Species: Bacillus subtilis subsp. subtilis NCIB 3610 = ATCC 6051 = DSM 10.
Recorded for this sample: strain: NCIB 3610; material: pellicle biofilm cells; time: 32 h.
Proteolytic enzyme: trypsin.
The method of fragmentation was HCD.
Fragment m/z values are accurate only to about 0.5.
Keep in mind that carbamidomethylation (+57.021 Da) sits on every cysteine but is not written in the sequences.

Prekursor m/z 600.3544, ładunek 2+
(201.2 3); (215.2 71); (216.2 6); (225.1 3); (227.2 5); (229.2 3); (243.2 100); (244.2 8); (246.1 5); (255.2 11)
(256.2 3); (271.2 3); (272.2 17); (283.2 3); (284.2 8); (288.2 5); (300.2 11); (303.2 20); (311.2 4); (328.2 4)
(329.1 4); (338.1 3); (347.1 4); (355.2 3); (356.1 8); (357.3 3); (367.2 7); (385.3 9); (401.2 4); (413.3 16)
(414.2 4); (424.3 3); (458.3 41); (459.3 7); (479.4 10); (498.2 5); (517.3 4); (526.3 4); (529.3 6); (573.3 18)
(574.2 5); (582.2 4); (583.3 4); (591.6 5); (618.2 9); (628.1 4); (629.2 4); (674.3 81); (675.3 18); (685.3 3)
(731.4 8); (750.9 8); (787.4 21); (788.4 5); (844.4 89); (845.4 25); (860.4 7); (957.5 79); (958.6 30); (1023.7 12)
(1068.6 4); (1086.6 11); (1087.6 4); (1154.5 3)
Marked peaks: y2 288.2; y3 401.2; y4 458.3; y5 573.3; y6 674.3; y7 787.4; y8 844.4; y9 957.5; y9++ 479.4; y10 1086.6; b2 243.2; b3 356.1; b4 413.3; b5 526.3; y2-NH3 271.2; y10-H2O 1068.6; b2-H2O 225.1; b3-H2O 338.1; a2 215.2; a3 328.2; a5 498.2; a4 or y7-H2O++ 385.3; b4 isotope 414.2; y4 isotope 459.3; y5 isotope 574.2; y6 isotope 675.3; y7 isotope 788.4; y8 isotope 845.4; y9 isotope 958.6; y10 isotope 1087.6
Peptide call: LELGITDGLIR [firm, 99%]
Calculated mass: 1198.6921 Da; Mass error: +1.8 ppm; Source protein: Cystathionine gamma-lyase (mccB, O05394); Residues: 347-357; Order not shown by the fragments: I10-R11